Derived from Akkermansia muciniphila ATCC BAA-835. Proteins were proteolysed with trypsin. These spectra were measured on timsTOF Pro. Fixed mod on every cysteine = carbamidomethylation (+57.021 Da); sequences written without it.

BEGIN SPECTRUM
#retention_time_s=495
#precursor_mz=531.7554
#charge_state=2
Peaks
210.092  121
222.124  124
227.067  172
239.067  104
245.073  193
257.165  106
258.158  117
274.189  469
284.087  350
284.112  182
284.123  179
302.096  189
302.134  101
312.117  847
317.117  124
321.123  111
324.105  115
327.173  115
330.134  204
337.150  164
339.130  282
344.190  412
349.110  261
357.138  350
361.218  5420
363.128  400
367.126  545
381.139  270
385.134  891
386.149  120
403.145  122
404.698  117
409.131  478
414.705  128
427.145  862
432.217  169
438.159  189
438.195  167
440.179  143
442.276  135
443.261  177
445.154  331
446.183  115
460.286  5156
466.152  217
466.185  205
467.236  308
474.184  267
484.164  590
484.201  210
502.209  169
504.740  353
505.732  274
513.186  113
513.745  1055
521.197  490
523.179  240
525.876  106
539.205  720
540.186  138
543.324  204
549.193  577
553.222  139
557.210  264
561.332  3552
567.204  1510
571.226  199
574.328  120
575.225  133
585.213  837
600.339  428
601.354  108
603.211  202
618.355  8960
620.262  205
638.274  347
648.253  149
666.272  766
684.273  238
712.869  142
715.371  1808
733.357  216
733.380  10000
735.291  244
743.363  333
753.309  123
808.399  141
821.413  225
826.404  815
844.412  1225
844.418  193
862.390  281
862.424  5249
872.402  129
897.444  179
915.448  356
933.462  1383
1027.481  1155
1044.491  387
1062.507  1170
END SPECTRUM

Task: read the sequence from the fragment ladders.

The precursor appears at m/z 531.7554 with charge 2+; its neutral mass is 1061.496 Da.

y series from the C-terminal end, starting value H2O + H+ (19.018):
y2 274.189: +255.171 = perhaps R + V (order unknown)
y3 361.218: +87.029 = S
y4 460.286: +99.068 = V
y5 561.332: +101.046 = T
y6 618.355: +57.023 = G
y7 733.380: +115.025 = D
y8 862.424: +129.044 = E
y9 933.462: +71.038 = A
From the final y ion to the full peptide (MH+): 129.04 = E

b ladder from the N-terminus, baseline proton = 1.007:
b(n) 330.134: +329.127 = residues not identified by this step
b(n) 445.154: +115.020 = D

Together the steps give EAEDGTVS(255.171 Da), with each open stretch written as its mass.

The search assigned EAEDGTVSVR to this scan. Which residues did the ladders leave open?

The gap of 255.171 is VR, calculated 255.170.
Calculated mass 1061.499 Da; observed 1061.496 Da.

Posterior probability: 99%
Matched peaks: y7 = 733.380; y6 = 618.355; y3 = 361.218; y8 = 862.424; y4 = 460.286; y5 = 561.332; y7-H2O = 715.371; y9 = 933.462; precursor = 1062.507; b4-H2O = 427.145; b3-H2O = 312.117; b6-H2O = 585.213; b5-H2O = 484.164; y2 = 274.189; y6-H2O = 600.339; y3-NH3 = 344.190; y9-H2O = 915.448; internal EDG-H2O = 284.087; b4 = 445.154; y9++ = 467.236; b7-H2O = 684.273; b3 = 330.134; y5-H2O = 543.324; y8-H2O = 844.418; internal EDG = 302.096; y4-NH3 = 443.261; y4-H2O = 442.276; internal EDGT = 403.145; a3 = 302.134